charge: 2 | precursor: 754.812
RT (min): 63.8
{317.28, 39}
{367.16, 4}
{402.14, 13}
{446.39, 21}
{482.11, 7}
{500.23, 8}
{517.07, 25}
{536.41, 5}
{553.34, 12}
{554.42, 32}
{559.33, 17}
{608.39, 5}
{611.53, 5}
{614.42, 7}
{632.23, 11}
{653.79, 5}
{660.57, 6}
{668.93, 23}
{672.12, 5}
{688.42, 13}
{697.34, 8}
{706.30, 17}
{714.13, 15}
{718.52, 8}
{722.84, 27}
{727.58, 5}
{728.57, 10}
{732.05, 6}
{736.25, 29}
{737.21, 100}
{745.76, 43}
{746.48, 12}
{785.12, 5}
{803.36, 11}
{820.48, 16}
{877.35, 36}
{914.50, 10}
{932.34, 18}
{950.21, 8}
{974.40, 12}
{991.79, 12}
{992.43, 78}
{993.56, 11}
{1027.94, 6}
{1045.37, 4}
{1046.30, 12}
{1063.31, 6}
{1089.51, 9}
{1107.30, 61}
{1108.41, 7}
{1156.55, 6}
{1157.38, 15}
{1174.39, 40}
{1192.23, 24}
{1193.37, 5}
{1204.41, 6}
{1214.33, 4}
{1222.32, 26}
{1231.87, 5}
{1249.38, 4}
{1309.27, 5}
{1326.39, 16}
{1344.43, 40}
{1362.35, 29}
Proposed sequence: DGNDDN[Deamidated]GNM[Oxidation]LEGLK - high
Modified residues: deamidation on N6 and oxidation on M9
Molecular formula: C58H93N17O28S
Calculated mass: 1507.6097 Da
Matched intensity: 68%
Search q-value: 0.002
Protein: Spider silk-constituting element SpiCE-NMi1 (SpiCE-NMi1, A0A8X6WI55)
Protein's organism: Trichonephila clavipes
Measured neutral mass: 1507.609 Da
Assigned peaks: 317.28 [y3], 446.39 [y4], 559.33 [y5], 706.30 [y6], 820.48 [y7], 877.35 [y8], 992.43 [y9], 1107.30 [y10], 554.42 [y10^2+], 1222.32 [y11], 668.93 [y12^2+], 697.34 [y13^2+], 402.14 [b4], 517.07 [b5], 632.23 [b6], 950.21 [b9], 1063.31 [b10], 1192.23 [b11], 1249.38 [b12], 1362.35 [b13], 974.40 [y9-H2O], 1089.51 [y10-H2O], 1204.41 [y11-H2O], 500.23 [b5-NH3], 672.12 [b7-NH3], 785.12 [b8-H2O], 932.34 [b9-H2O], 1045.37 [b10-H2O], 1046.30 [b10-NH3], 1174.39 [b11-H2O], 1344.43 [b13-H2O], 688.42 [y13-H2O^2+ or y6-H2O], 803.36 [b8 or y7-NH3], 745.76 [p-H2O^2+], 993.56 [y9 iso1], 1108.41 [y10 iso1], 1193.37 [b11 iso1]

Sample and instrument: The sample under study is from Trichonephila clavipes. Recorded for this sample: material: dragline silk. For digestion, trypsin was used. Instrument = LTQ Orbitrap. Low-resolution MS/MS; allow 0.5 m/z on fragment masses.